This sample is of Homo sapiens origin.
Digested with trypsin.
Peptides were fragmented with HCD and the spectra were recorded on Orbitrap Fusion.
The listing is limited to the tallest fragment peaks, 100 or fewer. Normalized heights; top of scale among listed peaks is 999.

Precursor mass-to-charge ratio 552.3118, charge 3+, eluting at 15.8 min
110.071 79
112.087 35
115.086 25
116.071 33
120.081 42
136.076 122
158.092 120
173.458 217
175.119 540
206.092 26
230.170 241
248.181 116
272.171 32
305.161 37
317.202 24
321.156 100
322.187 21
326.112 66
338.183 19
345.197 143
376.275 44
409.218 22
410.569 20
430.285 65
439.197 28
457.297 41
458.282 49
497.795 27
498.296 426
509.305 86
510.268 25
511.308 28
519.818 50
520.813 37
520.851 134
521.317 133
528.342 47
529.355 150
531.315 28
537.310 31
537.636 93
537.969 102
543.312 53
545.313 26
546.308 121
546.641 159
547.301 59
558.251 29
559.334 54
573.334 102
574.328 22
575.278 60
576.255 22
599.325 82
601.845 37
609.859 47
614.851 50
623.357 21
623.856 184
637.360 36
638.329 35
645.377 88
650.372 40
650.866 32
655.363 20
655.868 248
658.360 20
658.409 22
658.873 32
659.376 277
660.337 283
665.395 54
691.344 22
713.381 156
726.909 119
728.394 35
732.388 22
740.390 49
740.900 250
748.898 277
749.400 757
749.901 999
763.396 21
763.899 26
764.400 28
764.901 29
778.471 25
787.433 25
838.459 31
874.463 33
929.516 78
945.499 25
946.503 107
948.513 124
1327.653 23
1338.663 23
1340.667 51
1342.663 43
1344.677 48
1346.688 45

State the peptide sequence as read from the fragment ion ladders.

The precursor is at m/z 552.3118, its charge is 3+, and its neutral mass is 1653.914 Da.

In the y series, reading runs from the C-terminus and begins at water plus a proton (19.018):
y1 175.119: +156.101 = R
y2 338.183: +163.064 = Y
y3 409.218: +71.035 = A
y4 510.268: +101.050 = T
y5 638.329: +128.061 = Q
What is left from the last y ion to MH+: 1016.59 = an unresolved gap

b series, reading in from the N-terminus, initial value a proton (1.007):
b1 345.197: +344.190 = D with the terminal +229.16
b2 458.282: +113.085 = L/I
b3 545.313: +87.031 = S
b4 660.337: +115.024 = D

Joining the ladders at b 660.337 and y 638.329: 357.26 = K(+229.16)

Result: (+229.16)-DLSDK(+229.16)QTAYR, 1653.909 Da (calculated). The mass differences alone cannot distinguish L from I.

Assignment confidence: secure
What each peak is: 175.119: y1; 498.296: y6^2; 660.337: b4; 659.376: b8^2; 740.900: b9^2; 655.868: y9^2; 230.170: tag ion; 623.856: b7^2; 546.641: p-NH3^3; 345.197: b1; 136.076: Imm-Y; 546.308: p-H2O^3; 158.092: y1-NH3; 573.334: b6^2; 321.156: y2-NH3; 509.305: b5^2; 599.325: y8^2; 430.285: a2; 547.301: y7-NH3^2; 614.851: b7-H2O^2; 458.282: b2; 650.372: b8-H2O^2; 638.329: y5; 112.087: Imm-R-NH3; 650.866: b8-NH3^2; 545.313: b3; 510.268: y4; 317.202: a1; 732.388: b9-NH3^2; 409.218: y3; 658.409: internal K(+229.16)QTA; 338.183: y2